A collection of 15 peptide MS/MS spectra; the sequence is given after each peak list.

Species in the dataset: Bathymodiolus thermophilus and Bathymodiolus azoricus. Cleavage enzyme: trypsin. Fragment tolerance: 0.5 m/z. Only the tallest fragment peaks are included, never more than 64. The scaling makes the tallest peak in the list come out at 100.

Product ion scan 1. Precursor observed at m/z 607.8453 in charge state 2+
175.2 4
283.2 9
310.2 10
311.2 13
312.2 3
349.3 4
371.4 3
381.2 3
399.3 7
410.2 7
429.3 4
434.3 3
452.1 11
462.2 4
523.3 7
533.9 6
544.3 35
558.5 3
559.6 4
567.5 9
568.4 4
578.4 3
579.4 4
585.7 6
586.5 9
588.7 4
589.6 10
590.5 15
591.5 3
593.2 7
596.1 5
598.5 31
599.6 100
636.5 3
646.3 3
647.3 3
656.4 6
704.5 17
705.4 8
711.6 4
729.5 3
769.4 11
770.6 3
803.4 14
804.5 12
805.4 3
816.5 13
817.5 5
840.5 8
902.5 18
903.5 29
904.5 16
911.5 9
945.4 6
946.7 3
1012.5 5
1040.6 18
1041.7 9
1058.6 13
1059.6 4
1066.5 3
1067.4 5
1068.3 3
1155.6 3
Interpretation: RIESGLIAAER
Estimated probability: 99%
Modifications: none
Formula: C51H91N17O17
Monoisotopic mass: 1213.6779 Da
Bonds covered: 9 of 10
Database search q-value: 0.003
Measured neutral mass: 1213.676 Da
Peak annotations: 175.2 = y_1; 729.5 = y_7; 816.5 = y_8; 945.4 = y_9; 1058.6 = y_10; 399.3 = b_3; 656.4 = b_6; 769.4 = b_7; 840.5 = b_8; 911.5 = b_9; 1040.6 = b_10; 381.2 = b_3-H2O; 371.4 = a_3; 1012.5 = a_10; 598.5 = p-H2O^2+; 770.6 = b_7 isotope; 817.5 = y_8 isotope; 1041.7 = b_10 isotope; 1059.6 = y_10 isotope

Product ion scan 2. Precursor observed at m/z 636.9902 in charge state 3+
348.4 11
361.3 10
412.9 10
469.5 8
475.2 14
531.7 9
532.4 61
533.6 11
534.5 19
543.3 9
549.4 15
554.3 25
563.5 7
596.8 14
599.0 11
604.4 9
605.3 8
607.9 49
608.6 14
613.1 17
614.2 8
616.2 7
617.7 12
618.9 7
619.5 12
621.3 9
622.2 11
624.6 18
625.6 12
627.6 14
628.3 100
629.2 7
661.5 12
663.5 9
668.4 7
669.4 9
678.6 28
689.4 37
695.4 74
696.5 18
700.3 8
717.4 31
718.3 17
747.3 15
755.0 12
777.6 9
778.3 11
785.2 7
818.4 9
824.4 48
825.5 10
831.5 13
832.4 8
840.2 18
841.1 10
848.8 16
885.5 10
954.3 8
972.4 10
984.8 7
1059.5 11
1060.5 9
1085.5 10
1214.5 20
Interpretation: VIGANVYPASIEYGNWR
Estimated probability: 99%
Modifications: none
Formula: C88H129N23O25
Monoisotopic mass: 1907.9530 Da
Bonds covered: 10 of 16
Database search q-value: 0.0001
Measured neutral mass: 1907.949 Da
Peak annotations: 361.3 = y_2; 475.2 = y_3; 532.4 = y_4; 695.4 = y_5; 824.4 = y_6; 412.9 = y_6^2+; 596.8 = y_10^2+; 678.6 = y_11^2+; 785.2 = y_13^2+; 848.8 = y_15^2+; 554.3 = b_6; 717.4 = b_7; 885.5 = b_9; 543.3 = b_11^2+; 607.9 = b_12^2+; 689.4 = b_13^2+; 700.3 = b_7-NH3; 534.5 = b_11-H2O^2+; 599.0 = b_12-H2O^2+; 533.6 = y_4 isotope; 696.5 = y_5 isotope; 718.3 = b_7 isotope; 825.5 = y_6 isotope

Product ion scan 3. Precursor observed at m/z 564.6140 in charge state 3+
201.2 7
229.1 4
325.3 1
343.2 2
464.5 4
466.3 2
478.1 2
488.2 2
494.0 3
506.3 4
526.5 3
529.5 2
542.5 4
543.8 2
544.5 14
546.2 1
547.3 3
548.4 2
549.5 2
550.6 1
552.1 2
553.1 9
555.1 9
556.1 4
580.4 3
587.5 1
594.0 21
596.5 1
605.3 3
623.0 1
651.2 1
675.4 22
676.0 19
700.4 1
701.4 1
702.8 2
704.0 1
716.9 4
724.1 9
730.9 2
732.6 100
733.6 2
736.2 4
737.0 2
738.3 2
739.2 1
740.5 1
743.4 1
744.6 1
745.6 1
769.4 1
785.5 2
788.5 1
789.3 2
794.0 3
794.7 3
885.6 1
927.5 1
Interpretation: DLNYVTDKYNYVGK
Estimated probability: 99%
Modifications: none
Formula: C77H114N18O25
Monoisotopic mass: 1690.8203 Da
Bonds covered: 7 of 13
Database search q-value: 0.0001
Measured neutral mass: 1690.820 Da
Peak annotations: 580.4 = y_5; 494.0 = y_8^2+; 544.5 = y_9^2+; 594.0 = y_10^2+; 675.4 = y_11^2+; 732.6 = y_12^2+; 526.5 = y_13^3+; 229.1 = b_2; 506.3 = b_4; 605.3 = b_5; 201.2 = a_2

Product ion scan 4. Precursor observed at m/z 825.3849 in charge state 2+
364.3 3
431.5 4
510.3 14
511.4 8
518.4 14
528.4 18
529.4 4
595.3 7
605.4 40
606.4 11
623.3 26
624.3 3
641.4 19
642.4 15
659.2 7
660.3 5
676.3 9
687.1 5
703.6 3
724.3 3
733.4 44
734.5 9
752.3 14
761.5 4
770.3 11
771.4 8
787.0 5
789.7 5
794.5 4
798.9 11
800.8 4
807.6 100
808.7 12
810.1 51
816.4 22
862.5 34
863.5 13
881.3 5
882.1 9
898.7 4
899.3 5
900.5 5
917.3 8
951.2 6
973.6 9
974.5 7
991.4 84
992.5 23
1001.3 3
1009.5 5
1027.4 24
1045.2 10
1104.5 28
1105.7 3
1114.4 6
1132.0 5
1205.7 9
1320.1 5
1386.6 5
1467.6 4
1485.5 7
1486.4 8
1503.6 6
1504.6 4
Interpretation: EGGSNTIEEGASSNAVK
Estimated probability: 99%
Modifications: none
Formula: C65H108N20O30
Monoisotopic mass: 1648.7540 Da
Bonds covered: 8 of 16
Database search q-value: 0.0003
Measured neutral mass: 1648.755 Da
Peak annotations: 518.4 = y_5; 605.4 = y_6; 676.3 = y_7; 733.4 = y_8; 862.5 = y_9; 991.4 = y_10; 1104.5 = y_11; 1205.7 = y_12; 659.2 = b_7; 917.3 = b_9; 973.6 = y_10-H2O; 528.4 = b_6-H2O; 641.4 = b_7-H2O; 770.3 = b_8-H2O; 899.3 = b_9-H2O; 1027.4 = b_11-H2O; 1114.4 = b_12-H2O; 1386.6 = b_15-H2O; 816.4 = p-H2O^2+; 529.4 = b_6-H2O isotope; 606.4 = y_6 isotope; 734.5 = y_8 isotope; 863.5 = y_9 isotope; 992.5 = y_10 isotope; 1105.7 = y_11 isotope

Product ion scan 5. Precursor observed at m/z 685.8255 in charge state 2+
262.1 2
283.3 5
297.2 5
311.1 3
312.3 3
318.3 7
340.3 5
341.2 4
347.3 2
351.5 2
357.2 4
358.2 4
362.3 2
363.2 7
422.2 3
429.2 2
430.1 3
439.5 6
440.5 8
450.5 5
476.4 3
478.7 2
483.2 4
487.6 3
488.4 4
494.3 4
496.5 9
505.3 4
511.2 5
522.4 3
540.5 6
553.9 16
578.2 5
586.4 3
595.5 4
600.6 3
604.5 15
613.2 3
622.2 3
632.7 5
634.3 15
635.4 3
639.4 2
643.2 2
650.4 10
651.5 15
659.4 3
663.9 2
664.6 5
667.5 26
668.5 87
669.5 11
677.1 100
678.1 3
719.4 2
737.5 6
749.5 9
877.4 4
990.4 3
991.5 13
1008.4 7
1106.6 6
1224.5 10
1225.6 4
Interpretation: YTDNKDGTITDK
Estimated probability: 99%
Modifications: none
Formula: C57H91N15O24
Monoisotopic mass: 1369.6361 Da
Bonds covered: 8 of 11
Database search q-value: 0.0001
Measured neutral mass: 1369.636 Da
Peak annotations: 262.1 = y_2; 363.2 = y_3; 634.3 = y_6; 749.5 = y_7; 991.5 = y_9; 496.5 = y_9^2+; 1106.6 = y_10; 553.9 = y_10^2+; 494.3 = b_4; 622.2 = b_5; 737.5 = b_6; 1008.4 = b_9; 1224.5 = b_11; 362.3 = b_3-H2O; 719.4 = b_6-H2O; 604.5 = y_11^2+ or b_5-H2O; 677.1 = p-H2O^2+; 635.4 = y_6 isotope; 1225.6 = b_11 isotope

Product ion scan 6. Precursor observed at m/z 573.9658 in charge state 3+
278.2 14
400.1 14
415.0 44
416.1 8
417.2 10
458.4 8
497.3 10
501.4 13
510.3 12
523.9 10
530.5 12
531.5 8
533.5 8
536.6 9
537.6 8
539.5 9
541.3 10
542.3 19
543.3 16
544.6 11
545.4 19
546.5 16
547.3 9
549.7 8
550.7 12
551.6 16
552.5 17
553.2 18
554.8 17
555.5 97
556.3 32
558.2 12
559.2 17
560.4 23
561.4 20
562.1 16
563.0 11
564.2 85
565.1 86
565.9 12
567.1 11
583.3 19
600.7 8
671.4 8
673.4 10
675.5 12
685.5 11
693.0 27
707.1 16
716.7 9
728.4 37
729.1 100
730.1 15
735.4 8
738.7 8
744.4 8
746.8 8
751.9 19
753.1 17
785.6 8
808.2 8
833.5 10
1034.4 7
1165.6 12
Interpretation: DKILSNSEFMPPSVR
Estimated probability: 90%
Modifications: none
Formula: C75H122N20O24S
Monoisotopic mass: 1718.8662 Da
Bonds covered: 6 of 14
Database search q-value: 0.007
Measured neutral mass: 1718.876 Da
Peak annotations: 458.4 = y_4; 555.5 = y_5; 278.2 = y_5^2+; 833.5 = y_7; 417.2 = y_7^2+; 738.7 = y_13^2+; 671.4 = b_6; 1034.4 = b_9; 1165.6 = b_10; 583.3 = b_10^2+; 556.3 = y_5 isotope

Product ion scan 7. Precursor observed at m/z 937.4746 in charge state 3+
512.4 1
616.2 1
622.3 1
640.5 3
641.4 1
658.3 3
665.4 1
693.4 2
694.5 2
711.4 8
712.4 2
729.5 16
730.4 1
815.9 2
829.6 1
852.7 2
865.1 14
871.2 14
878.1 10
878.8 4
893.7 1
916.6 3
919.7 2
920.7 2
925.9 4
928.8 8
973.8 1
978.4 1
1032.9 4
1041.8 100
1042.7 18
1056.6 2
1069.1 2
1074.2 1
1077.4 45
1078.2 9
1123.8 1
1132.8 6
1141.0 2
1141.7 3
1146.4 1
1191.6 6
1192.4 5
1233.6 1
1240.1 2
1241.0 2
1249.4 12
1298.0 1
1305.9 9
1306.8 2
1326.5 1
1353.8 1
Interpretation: TVIDTQAPETPSINIHDISLSAGDSTK
Estimated probability: 99%
Modifications: none
Formula: C119H196N32O46
Monoisotopic mass: 2809.3981 Da
Bonds covered: 8 of 26
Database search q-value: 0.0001
Measured neutral mass: 2809.402 Da
Peak annotations: 878.1 = y_17^2+; 928.8 = y_18^2+; 1041.8 = y_20^2+; 1077.4 = y_21^2+; 1141.0 = y_22^2+; 1191.6 = y_23^2+; 1249.4 = y_24^2+; 1305.9 = y_25^2+; 871.2 = y_25^3+; 658.3 = b_6; 1056.6 = b_10; 640.5 = b_6-H2O; 711.4 = b_7-H2O; 729.5 = y_14^2+ or b_7; 641.4 = b_6-H2O isotope

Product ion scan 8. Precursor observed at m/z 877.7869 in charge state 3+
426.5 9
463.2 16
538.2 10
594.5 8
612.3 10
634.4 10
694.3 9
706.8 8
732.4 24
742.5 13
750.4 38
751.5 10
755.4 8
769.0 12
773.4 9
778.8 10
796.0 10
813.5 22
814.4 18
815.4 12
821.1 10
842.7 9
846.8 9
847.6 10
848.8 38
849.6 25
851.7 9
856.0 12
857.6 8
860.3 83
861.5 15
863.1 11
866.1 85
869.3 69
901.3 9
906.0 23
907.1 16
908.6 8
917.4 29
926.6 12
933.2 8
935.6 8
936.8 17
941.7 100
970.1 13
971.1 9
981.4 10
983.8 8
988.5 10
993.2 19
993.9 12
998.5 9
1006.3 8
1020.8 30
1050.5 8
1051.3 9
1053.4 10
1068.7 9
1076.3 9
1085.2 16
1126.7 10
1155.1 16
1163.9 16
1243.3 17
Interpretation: LGSTGNVLAIQNVTWAAGGAGTESAGTK
Estimated probability: 90%
Modifications: none
Formula: C112H183N33O40
Monoisotopic mass: 2630.3300 Da
Bonds covered: 10 of 27
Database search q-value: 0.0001
Measured neutral mass: 2630.339 Da
Peak annotations: 463.2 = y_5; 750.4 = y_8; 935.6 = y_11; 1006.3 = y_12; 742.5 = b_8; 926.6 = b_10; 848.8 = b_17^2+; 906.0 = b_19^2+; 941.7 = b_20^2+; 970.1 = b_21^2+; 1020.8 = b_22^2+; 1085.2 = b_23^2+; 1243.3 = b_27^2+; 988.5 = y_12-H2O; 612.3 = b_7-NH3; 908.6 = b_10-H2O; 1076.3 = b_23-H2O^2+; 732.4 = y_16^2+ or y_8-H2O; 813.5 = b_9 or b_16^2+; 751.5 = y_8 isotope

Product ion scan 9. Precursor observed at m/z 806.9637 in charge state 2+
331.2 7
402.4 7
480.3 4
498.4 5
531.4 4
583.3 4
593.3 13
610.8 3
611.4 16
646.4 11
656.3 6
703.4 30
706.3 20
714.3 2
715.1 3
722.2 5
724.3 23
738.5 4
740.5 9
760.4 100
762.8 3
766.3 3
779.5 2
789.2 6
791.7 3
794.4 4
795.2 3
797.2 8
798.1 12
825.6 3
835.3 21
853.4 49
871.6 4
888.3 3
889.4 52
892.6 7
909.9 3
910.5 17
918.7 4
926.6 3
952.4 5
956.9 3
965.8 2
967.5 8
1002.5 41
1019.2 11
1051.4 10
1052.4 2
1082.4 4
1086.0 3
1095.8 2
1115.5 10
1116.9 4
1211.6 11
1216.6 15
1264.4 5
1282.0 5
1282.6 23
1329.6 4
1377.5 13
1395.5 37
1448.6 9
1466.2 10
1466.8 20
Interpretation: IAVLTLLEGGDEALAK
Estimated probability: 99%
Modifications: none
Formula: C72H125N17O24
Monoisotopic mass: 1611.9083 Da
Bonds covered: 12 of 15
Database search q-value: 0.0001
Measured neutral mass: 1611.913 Da
Peak annotations: 331.2 = y_3; 402.4 = y_4; 531.4 = y_5; 646.4 = y_6; 703.4 = y_7; 760.4 = y_8; 889.4 = y_9; 1002.5 = y_10; 1115.5 = y_11; 1216.6 = y_12; 715.1 = y_14^2+; 498.4 = b_5; 611.4 = b_6; 724.3 = b_7; 853.4 = b_8; 910.5 = b_9; 967.5 = b_10; 1082.4 = b_11; 1211.6 = b_12; 1282.6 = b_13; 1466.8 = b_15; 480.3 = b_5-H2O; 593.3 = b_6-H2O; 892.6 = b_9-H2O; 583.3 = a_6; 825.6 = a_8; 798.1 = p-H2O^2+

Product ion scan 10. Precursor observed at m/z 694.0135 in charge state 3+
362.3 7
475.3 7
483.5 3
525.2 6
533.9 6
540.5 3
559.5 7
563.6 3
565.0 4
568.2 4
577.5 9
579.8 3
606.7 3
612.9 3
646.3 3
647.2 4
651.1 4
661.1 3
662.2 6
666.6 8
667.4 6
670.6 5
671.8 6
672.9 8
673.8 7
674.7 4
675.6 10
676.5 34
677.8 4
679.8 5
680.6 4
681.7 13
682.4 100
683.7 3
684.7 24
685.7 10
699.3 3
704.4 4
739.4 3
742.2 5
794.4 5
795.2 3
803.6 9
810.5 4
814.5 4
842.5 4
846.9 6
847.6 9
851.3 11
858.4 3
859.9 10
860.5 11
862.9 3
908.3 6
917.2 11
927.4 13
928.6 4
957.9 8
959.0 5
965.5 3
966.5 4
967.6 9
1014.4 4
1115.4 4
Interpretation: KLDNLDDISTNM(ox)TQINTK
Estimated probability: 99%
Modifications: oxidation on M12
Formula: C85H146N24O34S
Monoisotopic mass: 2079.0154 Da
Bonds covered: 10 of 17
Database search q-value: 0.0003
Measured neutral mass: 2079.019 Da
Peak annotations: 475.3 = y_4; 704.4 = y_6; 851.3 = y_7; 965.5 = y_8; 533.9 = y_9^2+; 577.5 = y_10^2+; 699.3 = b_6; 814.5 = b_7; 927.4 = b_8; 1014.4 = b_9; 1115.4 = b_10; 803.6 = b_14^2+; 859.9 = b_15^2+; 917.2 = b_16^2+; 682.4 = b_6-NH3 or y_12-H2O^2+; 967.6 = b_17^2+ or y_17-H2O^2+; 928.6 = b_8 isotope

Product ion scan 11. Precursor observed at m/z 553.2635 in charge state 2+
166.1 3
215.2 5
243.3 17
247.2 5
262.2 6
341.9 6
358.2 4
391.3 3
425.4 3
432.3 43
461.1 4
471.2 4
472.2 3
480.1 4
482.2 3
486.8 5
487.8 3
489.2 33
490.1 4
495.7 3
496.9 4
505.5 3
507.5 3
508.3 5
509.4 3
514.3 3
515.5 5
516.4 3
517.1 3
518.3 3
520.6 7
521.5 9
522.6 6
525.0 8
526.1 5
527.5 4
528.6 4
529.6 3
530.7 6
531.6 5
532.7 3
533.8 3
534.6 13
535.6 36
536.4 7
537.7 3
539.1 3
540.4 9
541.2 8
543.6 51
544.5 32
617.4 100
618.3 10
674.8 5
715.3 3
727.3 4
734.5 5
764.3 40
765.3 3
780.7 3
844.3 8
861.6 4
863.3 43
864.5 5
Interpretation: LEVM(ox)PEESR
Estimated probability: 99%
Modifications: oxidation on M4
Formula: C45H76N12O18S
Monoisotopic mass: 1104.5121 Da
Bonds covered: 5 of 8
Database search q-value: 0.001
Measured neutral mass: 1104.512 Da
Peak annotations: 262.2 = y_2; 391.3 = y_3; 617.4 = y_5; 764.3 = y_6; 863.3 = y_7; 432.3 = y_7^2+; 243.3 = b_2; 489.2 = b_4; 715.3 = b_6; 844.3 = b_7; 471.2 = b_4-H2O; 215.2 = a_2; 490.1 = b_4 isotope; 618.3 = y_5 isotope; 765.3 = y_6 isotope; 864.5 = y_7 isotope

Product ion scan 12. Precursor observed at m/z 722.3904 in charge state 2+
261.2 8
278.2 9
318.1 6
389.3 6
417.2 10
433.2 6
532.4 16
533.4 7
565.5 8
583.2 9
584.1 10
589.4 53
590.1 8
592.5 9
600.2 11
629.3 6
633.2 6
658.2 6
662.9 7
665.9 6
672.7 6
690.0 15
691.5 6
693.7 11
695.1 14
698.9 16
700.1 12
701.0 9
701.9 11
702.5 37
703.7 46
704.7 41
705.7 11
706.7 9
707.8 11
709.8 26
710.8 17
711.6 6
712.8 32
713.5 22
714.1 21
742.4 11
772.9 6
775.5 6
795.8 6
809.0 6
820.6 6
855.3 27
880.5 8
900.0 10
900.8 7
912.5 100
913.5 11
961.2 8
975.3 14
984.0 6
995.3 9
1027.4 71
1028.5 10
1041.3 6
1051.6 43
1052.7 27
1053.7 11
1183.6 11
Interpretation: FLGVDPILGPEMR
Estimated probability: 99%
Modifications: none
Formula: C66H106N16O18S
Monoisotopic mass: 1442.7592 Da
Bonds covered: 7 of 12
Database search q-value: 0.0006
Measured neutral mass: 1442.766 Da
Peak annotations: 589.4 = y_5; 702.5 = y_6; 912.5 = y_8; 1027.4 = y_9; 1183.6 = y_11; 592.5 = y_11^2+; 261.2 = b_2; 318.1 = b_3; 417.2 = b_4; 629.3 = b_6; 742.4 = b_7; 855.3 = b_8; 389.3 = a_4; 532.4 = b_5 or y_4; 713.5 = p-H2O^2+; 913.5 = y_8 isotope; 1028.5 = y_9 isotope

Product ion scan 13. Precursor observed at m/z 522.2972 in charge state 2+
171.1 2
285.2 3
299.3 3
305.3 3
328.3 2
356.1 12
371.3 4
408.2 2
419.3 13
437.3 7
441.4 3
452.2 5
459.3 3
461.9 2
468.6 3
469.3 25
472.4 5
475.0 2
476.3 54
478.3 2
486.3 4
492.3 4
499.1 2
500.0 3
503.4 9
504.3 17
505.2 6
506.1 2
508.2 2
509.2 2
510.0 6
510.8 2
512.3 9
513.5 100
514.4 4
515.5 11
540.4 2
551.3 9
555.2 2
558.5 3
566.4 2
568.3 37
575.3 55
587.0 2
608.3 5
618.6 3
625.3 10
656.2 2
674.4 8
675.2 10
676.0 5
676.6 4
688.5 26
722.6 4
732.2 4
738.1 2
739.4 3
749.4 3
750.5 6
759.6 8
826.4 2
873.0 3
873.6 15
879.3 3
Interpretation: AVNAIVGNSAK
Estimated probability: 99%
Modifications: none
Formula: C44H78N14O15
Monoisotopic mass: 1042.5771 Da
Bonds covered: 8 of 10
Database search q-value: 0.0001
Measured neutral mass: 1042.580 Da
Peak annotations: 305.3 = y_3; 419.3 = y_4; 476.3 = y_5; 575.3 = y_6; 688.5 = y_7; 759.6 = y_8; 873.6 = y_9; 171.1 = b_2; 285.2 = b_3; 356.1 = b_4; 469.3 = b_5; 568.3 = b_6; 625.3 = b_7; 739.4 = b_8; 826.4 = b_9; 459.3 = y_5-NH3; 452.2 = b_5-NH3; 551.3 = b_6-NH3; 608.3 = b_7-NH3; 328.3 = a_4; 540.4 = a_6; 513.5 = p-H2O^2+

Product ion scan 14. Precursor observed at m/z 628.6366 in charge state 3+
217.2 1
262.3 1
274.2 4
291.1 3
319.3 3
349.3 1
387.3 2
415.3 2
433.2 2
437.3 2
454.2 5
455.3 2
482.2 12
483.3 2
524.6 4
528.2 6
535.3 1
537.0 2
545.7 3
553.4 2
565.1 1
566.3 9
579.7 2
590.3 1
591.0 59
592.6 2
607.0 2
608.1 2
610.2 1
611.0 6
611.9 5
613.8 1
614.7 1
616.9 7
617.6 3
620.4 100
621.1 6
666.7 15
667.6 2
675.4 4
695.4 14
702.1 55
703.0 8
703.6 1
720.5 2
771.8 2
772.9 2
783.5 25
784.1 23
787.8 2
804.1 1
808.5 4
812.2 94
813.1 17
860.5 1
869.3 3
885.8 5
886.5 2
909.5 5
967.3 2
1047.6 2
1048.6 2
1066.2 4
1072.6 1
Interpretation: GGFGYANAVTADTDHIFK
Estimated probability: 90%
Modifications: none
Formula: C85H122N22O27
Monoisotopic mass: 1882.8850 Da
Bonds covered: 7 of 17
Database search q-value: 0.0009
Measured neutral mass: 1882.888 Da
Peak annotations: 1047.6 = y_9; 524.6 = y_9^2+; 666.7 = y_12^2+; 702.1 = y_13^2+; 783.5 = y_14^2+; 812.2 = y_15^2+; 885.8 = y_16^2+; 591.0 = y_16^3+; 319.3 = b_4; 482.2 = b_5; 553.4 = b_6; 869.3 = b_17^2+; 291.1 = a_4; 454.2 = a_5; 483.3 = b_5 isotope

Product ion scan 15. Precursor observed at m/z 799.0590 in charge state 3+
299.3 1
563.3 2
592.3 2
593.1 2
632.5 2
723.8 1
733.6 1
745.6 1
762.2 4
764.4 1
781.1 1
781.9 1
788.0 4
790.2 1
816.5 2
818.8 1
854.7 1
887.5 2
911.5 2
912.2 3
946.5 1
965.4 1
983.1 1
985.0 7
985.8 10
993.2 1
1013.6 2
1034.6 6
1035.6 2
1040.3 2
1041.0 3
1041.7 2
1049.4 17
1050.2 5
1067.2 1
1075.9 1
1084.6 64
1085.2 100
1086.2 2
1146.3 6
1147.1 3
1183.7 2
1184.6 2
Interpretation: NIAQFDALGEDKFYQMLYTK
Estimated probability: 90%
Modifications: none
Formula: C110H163N25O33S
Monoisotopic mass: 2394.1566 Da
Bonds covered: 4 of 19
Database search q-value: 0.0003
Measured neutral mass: 2394.155 Da
Peak annotations: 762.2 = y_12^2+; 985.0 = y_16^2+; 1049.4 = y_17^2+; 1084.6 = y_18^2+